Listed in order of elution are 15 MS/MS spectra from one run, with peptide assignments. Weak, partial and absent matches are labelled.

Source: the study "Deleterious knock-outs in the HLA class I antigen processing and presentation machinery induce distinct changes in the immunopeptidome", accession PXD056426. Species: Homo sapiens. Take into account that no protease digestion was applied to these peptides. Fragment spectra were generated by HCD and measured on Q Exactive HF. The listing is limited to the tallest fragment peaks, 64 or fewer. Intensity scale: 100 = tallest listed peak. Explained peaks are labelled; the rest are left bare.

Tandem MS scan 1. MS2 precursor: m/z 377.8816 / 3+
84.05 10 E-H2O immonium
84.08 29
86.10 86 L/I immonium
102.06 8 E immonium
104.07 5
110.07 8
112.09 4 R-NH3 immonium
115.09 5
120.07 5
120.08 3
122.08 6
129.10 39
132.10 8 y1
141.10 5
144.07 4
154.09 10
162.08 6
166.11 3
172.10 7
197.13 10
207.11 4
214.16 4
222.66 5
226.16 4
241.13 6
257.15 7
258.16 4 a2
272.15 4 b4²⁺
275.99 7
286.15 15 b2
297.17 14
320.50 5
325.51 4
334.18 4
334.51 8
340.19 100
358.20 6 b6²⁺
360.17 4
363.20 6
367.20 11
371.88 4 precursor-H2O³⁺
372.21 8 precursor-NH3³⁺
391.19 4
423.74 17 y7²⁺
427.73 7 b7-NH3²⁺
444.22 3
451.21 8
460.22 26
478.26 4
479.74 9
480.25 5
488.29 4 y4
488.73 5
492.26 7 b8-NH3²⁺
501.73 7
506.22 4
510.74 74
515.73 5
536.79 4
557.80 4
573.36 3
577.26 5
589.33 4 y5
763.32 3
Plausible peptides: {"RETRTAREL": "firm"}

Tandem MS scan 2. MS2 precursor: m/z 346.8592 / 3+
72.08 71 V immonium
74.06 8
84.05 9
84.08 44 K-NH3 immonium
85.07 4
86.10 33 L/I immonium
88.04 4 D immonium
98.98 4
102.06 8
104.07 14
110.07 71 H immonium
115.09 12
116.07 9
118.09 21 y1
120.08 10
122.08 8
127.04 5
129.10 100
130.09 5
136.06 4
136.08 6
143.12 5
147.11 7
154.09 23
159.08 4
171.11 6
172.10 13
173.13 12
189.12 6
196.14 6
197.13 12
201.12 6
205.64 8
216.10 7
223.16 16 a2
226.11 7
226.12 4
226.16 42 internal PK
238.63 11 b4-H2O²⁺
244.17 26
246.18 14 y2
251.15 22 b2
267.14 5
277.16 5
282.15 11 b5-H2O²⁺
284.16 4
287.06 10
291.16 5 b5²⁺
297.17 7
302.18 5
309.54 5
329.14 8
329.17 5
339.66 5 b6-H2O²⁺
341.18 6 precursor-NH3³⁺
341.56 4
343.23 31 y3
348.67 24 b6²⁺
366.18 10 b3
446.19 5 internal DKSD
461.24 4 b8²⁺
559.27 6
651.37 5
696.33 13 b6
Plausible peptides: {"HLDKSDPKV": "firm"}

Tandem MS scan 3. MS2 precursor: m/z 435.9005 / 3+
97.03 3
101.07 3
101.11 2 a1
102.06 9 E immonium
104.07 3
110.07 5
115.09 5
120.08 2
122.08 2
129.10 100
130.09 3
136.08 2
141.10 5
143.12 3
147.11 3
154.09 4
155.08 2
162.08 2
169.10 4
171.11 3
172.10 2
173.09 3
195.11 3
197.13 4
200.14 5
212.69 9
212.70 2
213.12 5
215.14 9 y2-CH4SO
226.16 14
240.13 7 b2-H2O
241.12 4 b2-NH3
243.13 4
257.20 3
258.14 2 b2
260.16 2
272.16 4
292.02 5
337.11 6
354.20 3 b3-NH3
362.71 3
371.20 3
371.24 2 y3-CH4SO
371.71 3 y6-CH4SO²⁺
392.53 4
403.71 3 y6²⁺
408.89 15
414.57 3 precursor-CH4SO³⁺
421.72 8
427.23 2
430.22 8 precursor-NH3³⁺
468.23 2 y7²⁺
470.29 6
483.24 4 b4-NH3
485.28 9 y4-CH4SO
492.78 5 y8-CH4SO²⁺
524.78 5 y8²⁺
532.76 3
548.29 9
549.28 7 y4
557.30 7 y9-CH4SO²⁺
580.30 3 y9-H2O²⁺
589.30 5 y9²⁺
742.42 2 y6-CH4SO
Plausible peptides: {"KELEEKNRM(ox)L": "good"}

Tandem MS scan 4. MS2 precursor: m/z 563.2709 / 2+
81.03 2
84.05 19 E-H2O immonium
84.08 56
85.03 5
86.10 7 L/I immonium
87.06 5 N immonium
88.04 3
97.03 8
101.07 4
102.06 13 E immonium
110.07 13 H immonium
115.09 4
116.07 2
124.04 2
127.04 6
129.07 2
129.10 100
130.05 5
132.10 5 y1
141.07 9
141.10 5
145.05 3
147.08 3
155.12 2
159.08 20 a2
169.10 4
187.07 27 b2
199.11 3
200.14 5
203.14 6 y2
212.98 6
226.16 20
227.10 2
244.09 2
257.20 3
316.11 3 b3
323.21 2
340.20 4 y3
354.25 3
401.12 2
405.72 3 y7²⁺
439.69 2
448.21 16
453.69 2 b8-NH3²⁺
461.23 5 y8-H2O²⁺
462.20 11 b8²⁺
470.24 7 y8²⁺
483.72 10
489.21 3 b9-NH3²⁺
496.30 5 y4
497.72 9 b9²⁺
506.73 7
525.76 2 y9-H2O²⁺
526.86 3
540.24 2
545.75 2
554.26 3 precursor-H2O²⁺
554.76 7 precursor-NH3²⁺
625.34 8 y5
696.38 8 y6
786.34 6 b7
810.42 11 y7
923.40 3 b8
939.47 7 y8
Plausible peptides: {"GEENAERHAL": "firm"}

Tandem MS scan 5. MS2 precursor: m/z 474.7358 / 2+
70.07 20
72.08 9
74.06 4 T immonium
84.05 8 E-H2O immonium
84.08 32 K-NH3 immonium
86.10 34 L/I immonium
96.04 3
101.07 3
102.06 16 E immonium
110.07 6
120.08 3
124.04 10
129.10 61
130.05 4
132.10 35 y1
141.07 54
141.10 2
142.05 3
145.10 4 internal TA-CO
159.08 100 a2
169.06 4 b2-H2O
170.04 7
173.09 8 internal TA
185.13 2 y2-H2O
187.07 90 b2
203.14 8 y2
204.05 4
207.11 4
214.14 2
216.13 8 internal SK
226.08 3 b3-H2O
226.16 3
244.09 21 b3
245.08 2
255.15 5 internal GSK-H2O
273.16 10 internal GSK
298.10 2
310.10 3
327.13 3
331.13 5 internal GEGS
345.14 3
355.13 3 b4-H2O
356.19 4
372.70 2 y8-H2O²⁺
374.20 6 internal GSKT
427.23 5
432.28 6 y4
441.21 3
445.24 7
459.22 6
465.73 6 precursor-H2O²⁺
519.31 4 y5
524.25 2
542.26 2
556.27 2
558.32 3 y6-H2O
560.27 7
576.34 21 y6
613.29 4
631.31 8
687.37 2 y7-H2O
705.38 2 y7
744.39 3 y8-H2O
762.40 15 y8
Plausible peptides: {"GEGEGSKTAL": "firm"}

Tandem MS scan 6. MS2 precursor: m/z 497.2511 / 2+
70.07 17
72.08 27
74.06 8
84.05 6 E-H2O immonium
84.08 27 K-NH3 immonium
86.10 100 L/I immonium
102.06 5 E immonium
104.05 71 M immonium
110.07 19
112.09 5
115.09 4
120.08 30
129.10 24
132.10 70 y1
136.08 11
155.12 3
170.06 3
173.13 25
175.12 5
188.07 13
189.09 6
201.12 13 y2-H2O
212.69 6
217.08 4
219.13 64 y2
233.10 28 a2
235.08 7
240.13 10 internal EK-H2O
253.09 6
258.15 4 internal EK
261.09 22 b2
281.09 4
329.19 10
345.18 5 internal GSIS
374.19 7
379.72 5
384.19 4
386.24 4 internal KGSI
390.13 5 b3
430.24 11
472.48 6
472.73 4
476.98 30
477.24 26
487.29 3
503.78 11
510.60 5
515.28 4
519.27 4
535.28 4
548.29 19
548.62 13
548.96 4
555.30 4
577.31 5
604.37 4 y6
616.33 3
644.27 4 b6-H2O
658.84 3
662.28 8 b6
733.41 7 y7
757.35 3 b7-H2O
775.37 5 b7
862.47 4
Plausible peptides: {"MEEKGSISL": "firm"}

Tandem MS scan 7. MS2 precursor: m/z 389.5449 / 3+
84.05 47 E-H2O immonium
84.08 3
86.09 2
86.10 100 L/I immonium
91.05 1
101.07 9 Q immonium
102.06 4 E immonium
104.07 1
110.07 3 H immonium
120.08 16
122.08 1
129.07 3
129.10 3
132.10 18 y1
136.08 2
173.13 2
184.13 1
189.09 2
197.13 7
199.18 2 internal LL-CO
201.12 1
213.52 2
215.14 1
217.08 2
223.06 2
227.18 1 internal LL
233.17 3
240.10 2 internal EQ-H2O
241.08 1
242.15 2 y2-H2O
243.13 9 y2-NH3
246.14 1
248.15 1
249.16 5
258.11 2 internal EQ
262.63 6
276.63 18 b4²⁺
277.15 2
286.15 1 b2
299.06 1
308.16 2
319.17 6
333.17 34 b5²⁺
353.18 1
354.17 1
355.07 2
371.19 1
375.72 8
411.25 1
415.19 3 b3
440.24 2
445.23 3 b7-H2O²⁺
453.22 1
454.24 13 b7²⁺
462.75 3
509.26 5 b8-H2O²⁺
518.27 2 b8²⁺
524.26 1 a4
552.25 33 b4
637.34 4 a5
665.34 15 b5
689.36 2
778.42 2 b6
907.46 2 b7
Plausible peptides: {"REEHLLEQL": "firm"}

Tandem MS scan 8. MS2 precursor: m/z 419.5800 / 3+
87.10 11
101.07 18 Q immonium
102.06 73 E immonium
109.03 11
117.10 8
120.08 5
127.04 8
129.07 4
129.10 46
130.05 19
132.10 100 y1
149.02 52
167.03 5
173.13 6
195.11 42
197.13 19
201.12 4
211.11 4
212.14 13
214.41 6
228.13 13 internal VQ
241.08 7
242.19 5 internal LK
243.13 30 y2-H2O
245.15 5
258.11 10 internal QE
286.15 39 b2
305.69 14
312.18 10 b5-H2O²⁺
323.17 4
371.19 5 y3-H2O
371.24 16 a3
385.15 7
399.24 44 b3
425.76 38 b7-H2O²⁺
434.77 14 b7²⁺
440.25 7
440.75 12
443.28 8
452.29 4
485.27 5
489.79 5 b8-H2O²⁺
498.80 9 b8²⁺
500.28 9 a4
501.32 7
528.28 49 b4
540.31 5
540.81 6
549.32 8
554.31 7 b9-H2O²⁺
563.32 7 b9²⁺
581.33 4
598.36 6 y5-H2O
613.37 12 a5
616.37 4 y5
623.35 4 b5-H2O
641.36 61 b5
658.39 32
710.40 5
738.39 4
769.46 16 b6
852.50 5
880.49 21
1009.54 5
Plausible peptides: {"RELELKVQEL": "firm"}

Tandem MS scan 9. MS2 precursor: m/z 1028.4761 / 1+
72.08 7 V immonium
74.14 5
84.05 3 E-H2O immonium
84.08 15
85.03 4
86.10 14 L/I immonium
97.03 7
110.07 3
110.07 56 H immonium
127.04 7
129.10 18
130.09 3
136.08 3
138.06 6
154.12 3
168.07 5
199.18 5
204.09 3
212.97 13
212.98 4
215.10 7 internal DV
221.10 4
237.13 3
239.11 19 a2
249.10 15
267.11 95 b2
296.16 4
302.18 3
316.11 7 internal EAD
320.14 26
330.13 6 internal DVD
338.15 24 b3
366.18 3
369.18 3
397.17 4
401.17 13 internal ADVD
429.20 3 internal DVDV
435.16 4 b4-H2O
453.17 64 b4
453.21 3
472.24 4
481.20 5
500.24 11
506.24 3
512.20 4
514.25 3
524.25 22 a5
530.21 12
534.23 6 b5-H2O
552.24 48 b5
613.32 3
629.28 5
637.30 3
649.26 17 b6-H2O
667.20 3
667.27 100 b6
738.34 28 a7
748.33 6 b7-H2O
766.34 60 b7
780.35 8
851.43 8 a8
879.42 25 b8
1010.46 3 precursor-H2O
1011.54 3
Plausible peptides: {"HEADVDVLM": "firm"}

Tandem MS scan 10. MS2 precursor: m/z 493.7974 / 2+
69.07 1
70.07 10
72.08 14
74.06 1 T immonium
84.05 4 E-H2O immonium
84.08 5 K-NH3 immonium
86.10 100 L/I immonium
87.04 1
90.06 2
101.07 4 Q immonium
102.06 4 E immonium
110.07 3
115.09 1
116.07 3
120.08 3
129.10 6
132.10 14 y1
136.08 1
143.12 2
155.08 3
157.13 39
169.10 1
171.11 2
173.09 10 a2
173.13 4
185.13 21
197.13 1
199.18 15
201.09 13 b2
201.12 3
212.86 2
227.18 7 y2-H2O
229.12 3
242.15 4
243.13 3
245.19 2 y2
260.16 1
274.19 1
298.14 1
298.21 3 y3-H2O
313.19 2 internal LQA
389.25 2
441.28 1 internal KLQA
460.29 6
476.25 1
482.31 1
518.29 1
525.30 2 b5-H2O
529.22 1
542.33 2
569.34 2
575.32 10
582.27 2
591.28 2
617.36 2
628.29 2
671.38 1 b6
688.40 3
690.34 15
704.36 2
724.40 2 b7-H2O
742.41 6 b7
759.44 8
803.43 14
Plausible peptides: {"AETKLQAIL": "fair"}

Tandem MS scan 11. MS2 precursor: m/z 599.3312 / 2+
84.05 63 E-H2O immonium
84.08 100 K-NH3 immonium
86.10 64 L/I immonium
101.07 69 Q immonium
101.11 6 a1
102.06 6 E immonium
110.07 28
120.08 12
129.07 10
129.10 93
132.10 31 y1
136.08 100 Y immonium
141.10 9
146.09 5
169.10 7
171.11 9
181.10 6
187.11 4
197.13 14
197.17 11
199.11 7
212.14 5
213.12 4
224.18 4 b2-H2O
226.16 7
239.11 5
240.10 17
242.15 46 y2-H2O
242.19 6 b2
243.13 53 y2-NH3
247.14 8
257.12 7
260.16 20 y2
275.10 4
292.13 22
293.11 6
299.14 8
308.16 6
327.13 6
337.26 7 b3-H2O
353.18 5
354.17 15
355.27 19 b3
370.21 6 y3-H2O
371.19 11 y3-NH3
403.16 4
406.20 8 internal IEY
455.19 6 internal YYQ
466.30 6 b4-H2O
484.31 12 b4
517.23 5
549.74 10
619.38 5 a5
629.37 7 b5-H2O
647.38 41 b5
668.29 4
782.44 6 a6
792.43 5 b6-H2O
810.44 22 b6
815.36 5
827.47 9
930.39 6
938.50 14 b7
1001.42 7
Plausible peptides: {"KLIEYYQQL": "firm"}

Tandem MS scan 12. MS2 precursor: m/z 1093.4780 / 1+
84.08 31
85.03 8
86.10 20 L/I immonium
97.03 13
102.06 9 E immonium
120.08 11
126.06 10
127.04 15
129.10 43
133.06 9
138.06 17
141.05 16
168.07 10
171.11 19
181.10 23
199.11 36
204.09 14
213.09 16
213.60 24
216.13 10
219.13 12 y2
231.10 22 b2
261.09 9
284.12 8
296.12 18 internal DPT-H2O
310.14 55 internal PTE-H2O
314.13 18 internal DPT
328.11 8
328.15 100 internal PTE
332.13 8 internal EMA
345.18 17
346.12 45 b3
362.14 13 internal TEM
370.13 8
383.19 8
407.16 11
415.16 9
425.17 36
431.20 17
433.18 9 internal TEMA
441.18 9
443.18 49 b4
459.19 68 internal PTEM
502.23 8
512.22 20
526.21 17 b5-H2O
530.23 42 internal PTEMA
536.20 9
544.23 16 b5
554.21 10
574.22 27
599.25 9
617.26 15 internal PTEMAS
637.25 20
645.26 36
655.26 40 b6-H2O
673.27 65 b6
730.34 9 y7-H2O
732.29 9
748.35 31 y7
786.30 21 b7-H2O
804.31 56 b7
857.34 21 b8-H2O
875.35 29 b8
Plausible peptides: {"TEDPTEMASL": "firm"}

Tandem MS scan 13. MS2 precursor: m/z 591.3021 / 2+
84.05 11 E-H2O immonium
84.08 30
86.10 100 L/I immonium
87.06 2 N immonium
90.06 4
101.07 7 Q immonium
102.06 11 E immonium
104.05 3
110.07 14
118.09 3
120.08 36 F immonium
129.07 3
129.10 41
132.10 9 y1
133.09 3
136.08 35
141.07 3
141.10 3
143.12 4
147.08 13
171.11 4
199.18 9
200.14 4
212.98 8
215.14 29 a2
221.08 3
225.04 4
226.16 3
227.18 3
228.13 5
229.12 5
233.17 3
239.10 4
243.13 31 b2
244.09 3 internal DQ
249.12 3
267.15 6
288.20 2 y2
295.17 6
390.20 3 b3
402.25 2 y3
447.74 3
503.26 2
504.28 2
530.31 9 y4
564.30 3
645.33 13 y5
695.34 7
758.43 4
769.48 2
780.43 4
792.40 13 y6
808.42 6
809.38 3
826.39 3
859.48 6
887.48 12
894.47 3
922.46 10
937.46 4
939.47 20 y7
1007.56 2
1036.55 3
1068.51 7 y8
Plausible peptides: {"IEFFDQNRL": "firm"}

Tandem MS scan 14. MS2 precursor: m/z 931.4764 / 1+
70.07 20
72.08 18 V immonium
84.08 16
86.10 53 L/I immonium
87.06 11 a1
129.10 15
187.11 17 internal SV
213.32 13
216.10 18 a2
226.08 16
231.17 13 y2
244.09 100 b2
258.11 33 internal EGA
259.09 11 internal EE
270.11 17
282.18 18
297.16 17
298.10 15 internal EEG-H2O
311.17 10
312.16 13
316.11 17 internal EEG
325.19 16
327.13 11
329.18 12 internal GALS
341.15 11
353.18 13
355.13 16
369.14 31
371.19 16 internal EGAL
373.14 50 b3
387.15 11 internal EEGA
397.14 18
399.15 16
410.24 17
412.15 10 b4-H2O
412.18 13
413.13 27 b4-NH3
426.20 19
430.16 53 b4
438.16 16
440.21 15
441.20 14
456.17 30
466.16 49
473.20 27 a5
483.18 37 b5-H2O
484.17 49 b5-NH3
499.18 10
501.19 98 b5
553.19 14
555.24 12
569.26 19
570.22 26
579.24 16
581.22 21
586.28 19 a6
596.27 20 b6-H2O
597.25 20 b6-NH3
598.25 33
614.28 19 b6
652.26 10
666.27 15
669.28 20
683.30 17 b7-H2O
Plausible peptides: {"NEEGALSVL": "firm"}

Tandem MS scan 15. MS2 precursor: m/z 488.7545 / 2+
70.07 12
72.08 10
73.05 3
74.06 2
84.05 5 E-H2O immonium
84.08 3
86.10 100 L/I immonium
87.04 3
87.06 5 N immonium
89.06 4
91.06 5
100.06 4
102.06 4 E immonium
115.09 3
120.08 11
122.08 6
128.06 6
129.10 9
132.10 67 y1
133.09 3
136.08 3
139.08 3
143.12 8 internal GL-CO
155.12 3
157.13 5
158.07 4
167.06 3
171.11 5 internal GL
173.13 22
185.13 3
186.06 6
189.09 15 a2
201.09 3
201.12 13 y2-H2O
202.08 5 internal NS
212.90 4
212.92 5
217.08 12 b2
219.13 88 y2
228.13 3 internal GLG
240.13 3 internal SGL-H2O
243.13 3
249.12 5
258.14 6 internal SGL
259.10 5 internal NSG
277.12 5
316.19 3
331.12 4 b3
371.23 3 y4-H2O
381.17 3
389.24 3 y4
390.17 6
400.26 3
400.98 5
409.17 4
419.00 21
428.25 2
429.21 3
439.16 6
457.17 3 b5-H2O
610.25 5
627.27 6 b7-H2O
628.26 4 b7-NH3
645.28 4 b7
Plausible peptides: {"SENSGLGISL": "firm"}